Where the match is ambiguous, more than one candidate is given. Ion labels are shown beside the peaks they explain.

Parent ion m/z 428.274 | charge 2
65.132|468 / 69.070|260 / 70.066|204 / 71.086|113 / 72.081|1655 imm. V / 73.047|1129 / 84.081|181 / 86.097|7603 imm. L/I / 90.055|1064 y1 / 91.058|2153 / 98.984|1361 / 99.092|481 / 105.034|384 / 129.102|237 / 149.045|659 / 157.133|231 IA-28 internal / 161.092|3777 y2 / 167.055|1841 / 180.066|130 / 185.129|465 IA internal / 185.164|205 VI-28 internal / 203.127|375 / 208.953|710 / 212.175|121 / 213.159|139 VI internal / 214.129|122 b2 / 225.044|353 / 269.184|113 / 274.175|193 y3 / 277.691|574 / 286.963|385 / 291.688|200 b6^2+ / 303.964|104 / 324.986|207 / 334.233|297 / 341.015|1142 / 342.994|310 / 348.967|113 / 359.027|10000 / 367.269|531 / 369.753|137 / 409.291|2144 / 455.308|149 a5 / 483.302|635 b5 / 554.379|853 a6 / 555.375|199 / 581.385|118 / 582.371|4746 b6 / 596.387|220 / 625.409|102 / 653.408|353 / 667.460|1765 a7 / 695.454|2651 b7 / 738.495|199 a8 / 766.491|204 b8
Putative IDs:
1. GRIGVVIAA - 95%
Cleavages seen: 5 of 8
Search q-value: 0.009
From protein: Tensin-1 (TNS1, Q9HBL0)
Organism: Homo sapiens
Residues the ladder does not order: G1-R2, I3-V5

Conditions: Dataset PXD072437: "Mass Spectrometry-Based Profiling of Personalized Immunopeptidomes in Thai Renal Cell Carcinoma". Species: Homo sapiens. There was no protease digestion in this experiment. The instrument was Q Exactive HF.